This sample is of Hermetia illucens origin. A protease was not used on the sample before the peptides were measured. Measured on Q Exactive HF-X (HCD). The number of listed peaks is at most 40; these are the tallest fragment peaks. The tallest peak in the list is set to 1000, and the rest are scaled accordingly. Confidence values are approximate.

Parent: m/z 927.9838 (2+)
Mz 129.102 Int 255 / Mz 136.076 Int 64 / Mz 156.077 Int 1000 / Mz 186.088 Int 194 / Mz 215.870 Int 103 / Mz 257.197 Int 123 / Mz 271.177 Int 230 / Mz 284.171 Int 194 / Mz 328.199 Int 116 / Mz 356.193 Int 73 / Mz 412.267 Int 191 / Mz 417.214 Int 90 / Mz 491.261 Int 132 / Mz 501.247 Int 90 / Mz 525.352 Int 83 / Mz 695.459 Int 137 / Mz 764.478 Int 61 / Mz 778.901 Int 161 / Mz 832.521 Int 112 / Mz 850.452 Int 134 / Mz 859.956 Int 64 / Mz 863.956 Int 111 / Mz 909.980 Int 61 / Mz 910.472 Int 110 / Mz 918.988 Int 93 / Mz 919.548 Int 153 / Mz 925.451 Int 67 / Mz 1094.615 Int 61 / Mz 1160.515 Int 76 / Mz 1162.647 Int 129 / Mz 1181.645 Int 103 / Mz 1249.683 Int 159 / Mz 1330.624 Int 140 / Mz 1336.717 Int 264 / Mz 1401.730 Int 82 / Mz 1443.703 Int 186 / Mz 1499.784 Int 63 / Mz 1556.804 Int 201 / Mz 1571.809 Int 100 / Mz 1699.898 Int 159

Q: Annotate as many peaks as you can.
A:
ion	m/z
y1 +H	156.077
y2 +K	284.171
y3 +K	412.267
y4 +I	525.352
y6 +GL	695.459
y7 +H	832.521
y8 +S	919.548
y10 +GW	1162.647
y11 +S	1249.683
y12 +S	1336.717
y13 +Y	1499.784
y14 +G	1556.804
y14 2+	778.901
y16 2+ +GL	863.956
b3 +GAG	186.088
b5 +LG	356.193
b12	1160.515
b14 +GL	1330.624
b15 +I	1443.703
b16 +K	1571.809
b17 +K	1699.898
b17 2+	850.452
b6-H2O	501.247
a5	328.199
precursor-H2O 2+	918.988
internal-KK	257.197
immonium Y	136.076

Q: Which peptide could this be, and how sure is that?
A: GAGLGYSSGWSHGLIKKH - secure, 99%

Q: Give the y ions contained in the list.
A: y1, y2, y3, y4, y6, y7, y8, y10, y11, y12, y13, y14 and y16.

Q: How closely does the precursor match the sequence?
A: The error is -0.3 ppm relative to the theoretical m/z of 927.9841.